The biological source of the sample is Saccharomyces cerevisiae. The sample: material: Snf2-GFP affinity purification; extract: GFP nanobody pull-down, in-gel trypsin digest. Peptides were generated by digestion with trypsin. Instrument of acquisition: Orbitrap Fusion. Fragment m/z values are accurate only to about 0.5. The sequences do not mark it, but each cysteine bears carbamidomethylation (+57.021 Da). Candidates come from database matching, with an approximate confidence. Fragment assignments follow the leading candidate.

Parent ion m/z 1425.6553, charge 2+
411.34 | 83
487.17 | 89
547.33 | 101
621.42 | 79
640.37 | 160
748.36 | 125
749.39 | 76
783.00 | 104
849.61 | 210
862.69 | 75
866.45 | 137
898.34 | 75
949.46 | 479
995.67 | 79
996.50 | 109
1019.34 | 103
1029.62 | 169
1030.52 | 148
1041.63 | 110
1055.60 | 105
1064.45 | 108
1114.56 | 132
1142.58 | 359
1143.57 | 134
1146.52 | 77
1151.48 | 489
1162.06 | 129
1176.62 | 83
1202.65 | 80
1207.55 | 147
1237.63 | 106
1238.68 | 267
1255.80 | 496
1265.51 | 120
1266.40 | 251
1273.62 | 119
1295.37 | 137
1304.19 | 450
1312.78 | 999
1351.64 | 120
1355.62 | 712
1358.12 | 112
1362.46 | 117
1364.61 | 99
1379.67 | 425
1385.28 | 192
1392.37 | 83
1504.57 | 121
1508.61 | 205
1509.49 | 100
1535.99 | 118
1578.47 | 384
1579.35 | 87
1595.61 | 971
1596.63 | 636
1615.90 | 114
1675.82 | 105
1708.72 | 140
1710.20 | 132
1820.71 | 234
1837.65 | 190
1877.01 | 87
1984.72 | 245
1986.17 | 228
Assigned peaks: 547.33 y(5) | 621.42 b(6)-17 | 748.36 y(7) | 849.61 b(8)-17 | 866.45 b(8) | 949.46 y(9) | 995.67 b(9)-18 | 996.50 b(9)-17 | 1064.45 y(10) | 1114.56 a(10) | 1142.58 b(10) | 1143.57 b(10) 13C | 1151.48 y(11) | 1207.55 y(22)^2+ | 1237.63 b(11)-18 | 1238.68 b(11)-17 | 1255.80 b(11) | 1265.51 y(12) | 1312.78 y(24)^2+ | 1362.46 y(13)-17 | 1379.67 y(13) | 1508.61 y(14) | 1509.49 y(14) 13C | 1595.61 y(15) | 1596.63 y(15) 13C | 1708.72 y(16) | 1820.71 y(17)-17 | 1837.65 y(17) | 1984.72 y(18)
Sequences that fit: {"ILPLSNEVFEISENNSDSNSNNN[Deamidated]GNK": 0.55, "ILPLSNEVFEISENNSDSNSNNNGN[Deamidated]K": 0.25, "ILPLSNEVFEISENNSDSNSNN[Deamidated]NGNK": 0.10, "ILPLSNEVFEISENNSDSNSN[Deamidated]NNGNK": 0.05}
Same sequence; the site is what is uncertain.
Species: Saccharomyces cerevisiae; Neutral mass: 2849.296 Da